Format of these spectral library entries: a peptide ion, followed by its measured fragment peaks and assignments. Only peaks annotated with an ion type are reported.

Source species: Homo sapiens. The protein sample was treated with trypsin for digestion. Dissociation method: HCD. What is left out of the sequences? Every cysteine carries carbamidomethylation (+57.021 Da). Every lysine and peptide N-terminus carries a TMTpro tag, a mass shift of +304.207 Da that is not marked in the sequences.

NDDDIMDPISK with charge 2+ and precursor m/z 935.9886
305.216 11 whole tag
419.257 4 b1
451.321 18 y1
534.285 13 b2
538.353 37 y2
649.312 18 b3
651.438 4 y3
730.477 3 y4-H2O
748.489 100 y4
764.338 60 b4
849.426 4 a5
863.516 11 y5
877.423 23 b5
994.557 8 y6
1008.463 15 b6
1105.480 5 b7-H2O
1106.469 5 b7-NH3
1107.637 5 y7
1123.489 74 b7
1220.537 4 b8
1222.668 3 y8
1333.624 6 b9
Probability: 99%

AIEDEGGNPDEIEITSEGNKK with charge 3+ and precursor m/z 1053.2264
213.087 27 internal PD
305.215 20 whole tag
342.129 49 internal PDE
348.258 8 a1
376.252 45 b1
451.320 24 y1
455.214 8 internal PDEI
489.336 31 b2
527.847 11 y4++
584.254 11 internal PDEIE
618.378 30 b3
635.883 8 y6++
686.408 15 y7++
733.405 50 b4
742.949 9 y8++
862.447 29 b5
883.625 9 y2
919.466 14 b6
976.490 25 b7
1034.573 8 y13++
1035.075 17 y13++ isotope
1062.538 18 a8
1073.516 11 b8-NH3
1090.533 100 b8
1183.730 9 y5
1270.760 20 y6
1302.614 14 b10
1371.809 27 y7
1431.651 13 b11
1613.945 9 y9
1614.937 12 y9 isotope
Probability: 99%

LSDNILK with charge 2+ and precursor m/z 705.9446
305.215 55 whole tag
390.304 23 a1
418.299 48 b1
451.320 100 y1
505.332 15 b2
564.404 49 y2
620.354 36 b3
677.487 9 y3
734.401 65 b4
791.530 30 y4
819.490 24 a5
847.484 52 b5
906.554 9 y5
960.568 32 b6
993.589 27 y6
Probability: 99%

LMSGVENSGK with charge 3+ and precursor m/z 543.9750
305.216 30 whole tag
390.305 14 a1
418.300 44 b1
451.321 100 y1
508.342 60 y2
549.339 14 b2
595.373 21 y3
636.374 16 b3
693.393 80 b4
792.459 18 b5
Probability: 99%

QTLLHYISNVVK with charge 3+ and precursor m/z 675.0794
110.071 100 immonium H
136.075 10 immonium Y
301.129 5 internal HY
305.216 10 whole tag
433.274 4 b1
449.278 32 b5++
451.321 27 y1
530.810 10 b6++
534.321 12 b2
550.390 21 y2
619.410 4 a3
647.403 29 b3
732.492 4 a4
760.489 52 b4
850.533 11 y5
897.544 5 b5
963.616 6 y6
Probability: 99%